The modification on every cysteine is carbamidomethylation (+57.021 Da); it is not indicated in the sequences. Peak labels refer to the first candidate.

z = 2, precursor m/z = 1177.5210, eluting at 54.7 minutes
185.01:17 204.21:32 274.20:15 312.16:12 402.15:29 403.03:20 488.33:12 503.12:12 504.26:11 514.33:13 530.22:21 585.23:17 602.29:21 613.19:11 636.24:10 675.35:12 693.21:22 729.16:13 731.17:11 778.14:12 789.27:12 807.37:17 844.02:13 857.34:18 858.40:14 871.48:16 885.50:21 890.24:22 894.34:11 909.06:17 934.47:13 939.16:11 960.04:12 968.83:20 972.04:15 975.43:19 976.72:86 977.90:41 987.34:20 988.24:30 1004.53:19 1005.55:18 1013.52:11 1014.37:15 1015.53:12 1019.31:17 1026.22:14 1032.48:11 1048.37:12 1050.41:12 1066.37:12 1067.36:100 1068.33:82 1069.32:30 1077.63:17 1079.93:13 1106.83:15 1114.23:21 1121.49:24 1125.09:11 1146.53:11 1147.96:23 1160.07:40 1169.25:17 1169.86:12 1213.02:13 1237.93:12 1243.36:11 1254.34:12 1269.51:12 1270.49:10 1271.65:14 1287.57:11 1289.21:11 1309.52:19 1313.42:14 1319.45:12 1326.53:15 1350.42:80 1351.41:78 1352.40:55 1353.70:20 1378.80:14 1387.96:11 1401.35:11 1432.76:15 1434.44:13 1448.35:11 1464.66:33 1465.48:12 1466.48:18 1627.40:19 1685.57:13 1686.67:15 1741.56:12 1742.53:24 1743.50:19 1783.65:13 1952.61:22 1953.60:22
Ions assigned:
185.01	y1
402.15	y3
530.22	y4
693.21	y5
807.37	y6
1067.36	y8
1350.42	y10
1464.66	y11
1741.56	y14
871.48	y14++
976.72	y16++
274.20	b2
613.19	b5
890.24	b8
1004.53	b9
1287.57	b11
1952.61	b16
789.27	y6-H2O
1050.41	y8-NH3
987.34	b9-NH3
1269.51	b11-H2O
585.23	a5
1068.33	y8 M+1
1351.41	y10 M+1
1465.48	y11 M+1
1953.60	b16 M+1
Proposed sequence: ICEPLGGYNPWPYNYQGCR(+10.01) [0.99]
Formula: C99[13C]6H146N24[15N]4O30S2; Monoisotopic mass: 2353.0284 Da; Mass error: -0.4 ppm; Intensity explained: 40%; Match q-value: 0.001; Precursor neutral mass: 2353.027 Da; Stretches of unproven order: I1-C2, P4-L5, G6-Y8, P10-W11, P12-Y13, G17-C18

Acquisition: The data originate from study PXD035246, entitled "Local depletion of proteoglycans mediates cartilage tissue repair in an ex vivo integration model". The sample is from Sus scrofa domesticus. Sample details: material: articular cartilage explant; medium: SILAC DMEM with 10% dialyzed FBS, heavy arginine and lysine. Proteins were proteolysed with trypsin. Fragmentation by HCD; spectra measured on Orbitrap Fusion Lumos. Fragment m/z values are accurate only to about 0.5.